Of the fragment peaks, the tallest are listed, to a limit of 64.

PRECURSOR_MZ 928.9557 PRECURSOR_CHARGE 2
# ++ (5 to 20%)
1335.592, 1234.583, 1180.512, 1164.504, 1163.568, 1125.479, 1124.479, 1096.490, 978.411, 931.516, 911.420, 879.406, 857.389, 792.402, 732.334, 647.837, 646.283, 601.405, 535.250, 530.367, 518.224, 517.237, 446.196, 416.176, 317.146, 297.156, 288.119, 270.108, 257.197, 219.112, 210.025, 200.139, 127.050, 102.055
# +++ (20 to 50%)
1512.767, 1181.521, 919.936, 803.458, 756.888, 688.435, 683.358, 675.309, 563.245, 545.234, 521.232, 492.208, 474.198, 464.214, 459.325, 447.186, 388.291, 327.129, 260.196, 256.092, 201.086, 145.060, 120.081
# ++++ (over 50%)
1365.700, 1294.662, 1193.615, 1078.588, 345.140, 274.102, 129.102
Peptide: GSEAFATDFQDSAAAKKL
Certainty: 0.99
Explained intensity: 74% | Bond coverage: 15 of 17 | Source protein: Alpha-1-antichymotrypsin (SERPINA3, P01011) | Taxon: Homo sapiens | Precursor neutral mass: 1855.897 Da | Order taken from the database: G1-S2, K17-L18
Marked peaks:
ion	m/z
immonium E	102.055
immonium F	120.081
b2-H2O	127.050
b2	145.060
int. AK	200.139
int. EA	201.086
int. AF	219.112
b3-H2O	256.092
int. KK	257.197
y2	260.196
int. SEA-H2O	270.108
b3	274.102
int. SEA	288.119
a4	317.146
b4-H2O	327.129
b4	345.140
y3	388.291
y4	459.325
a5	464.214
b5-H2O	474.198
b5	492.208
y5	530.367
a6	535.250
b6-H2O	545.234
b6	563.245
y6	601.405
b7-H2O	646.283
y12²⁺	647.837
y13²⁺	683.358
y7	688.435
y14²⁺	756.888
y15²⁺	792.402
y8	803.458
y9	931.516
y10	1078.588
y11	1193.615
y12	1294.662
y13	1365.700
y14	1512.767

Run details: The sample material stems from Homo sapiens. Conditions of this sample: material: prefrontal cortex, sarkosyl-insoluble filament extract; clinical group: FTLD-TDP type C; extract: sarkosyl-insoluble, chymotrypsin digest; fraction: 2. The proteins had been digested by chymotrypsin. Note that the data were acquired on Q Exactive Plus with HCD fragmentation.